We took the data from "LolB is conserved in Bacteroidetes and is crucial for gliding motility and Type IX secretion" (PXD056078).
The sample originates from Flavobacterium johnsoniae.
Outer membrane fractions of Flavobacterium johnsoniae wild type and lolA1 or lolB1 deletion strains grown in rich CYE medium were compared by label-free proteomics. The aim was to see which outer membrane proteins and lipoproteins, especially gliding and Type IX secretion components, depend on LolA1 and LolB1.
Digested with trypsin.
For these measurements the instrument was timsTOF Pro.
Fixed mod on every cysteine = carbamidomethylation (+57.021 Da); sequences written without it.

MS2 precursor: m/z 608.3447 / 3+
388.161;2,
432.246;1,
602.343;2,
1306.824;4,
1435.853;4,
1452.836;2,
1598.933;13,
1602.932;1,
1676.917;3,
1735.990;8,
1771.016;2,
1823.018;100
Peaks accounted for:
y4 432.246
y12 1306.824
y14 +YE 1598.933
y15 +H 1735.990
b3 +SHY 388.161
b15 1676.917
precursor-H2O^3+ 602.343
precursor 1823.018
Top candidate: SHYEAPIRKPLVIGDK, probability 90%
Modified residues: none
Chemical formula: C83H135N23O23
Precursor mass error: +1.2 ppm
Share of listed intensity explained: 94%
Bond coverage: 6 of 15
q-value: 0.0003
Order not fixed by the main ion series: A5-V12, I13-D15